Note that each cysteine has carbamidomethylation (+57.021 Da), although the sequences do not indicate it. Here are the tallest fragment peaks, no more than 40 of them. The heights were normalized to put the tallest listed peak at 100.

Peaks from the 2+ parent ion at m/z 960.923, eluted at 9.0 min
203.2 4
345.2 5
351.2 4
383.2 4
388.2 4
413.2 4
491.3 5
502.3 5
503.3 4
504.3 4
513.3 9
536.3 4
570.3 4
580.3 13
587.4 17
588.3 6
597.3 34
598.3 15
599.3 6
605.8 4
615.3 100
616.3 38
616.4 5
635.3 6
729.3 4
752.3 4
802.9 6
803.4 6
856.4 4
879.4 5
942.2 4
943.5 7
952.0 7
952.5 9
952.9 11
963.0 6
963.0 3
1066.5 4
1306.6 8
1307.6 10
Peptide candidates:
#1 GTSAQGLPGSGEDETTGNDK, high
Modified residues: none | Chemical formula: C75H121N23O36 | Calculated monoisotopic mass: 1919.8345 Da | Share of listed intensity explained: 58% | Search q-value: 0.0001 | Protein: Putative lipase ATG15 (ATG15, P25641) | Position in protein: 241-260 | Species: Saccharomyces cerevisiae | Observed mass: 1919.831 Da | Stretches of unproven order: G1-A4, Q5-G6, P8-S10, G11-E12, D13-E14, T15-K20
Marked peaks: 502.3 b6, 587.4 a7, 597.3 b7-H2O, 615.3 b7, 616.3 b7 M+1, 635.3 y6, 752.3 b9-NH3, 802.9 y16++, 856.4 b10, 879.4 y8, 952.0 prec-H2O++, 1306.6 y13

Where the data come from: The sample derives from Saccharomyces cerevisiae. The sample: strain: BY4741; material: isolated vacuoles; genotype: vps35 deletion; time: stationary phase. Proteolytic enzyme: trypsin. Fragment masses are of low resolution, good to about 0.5 m/z.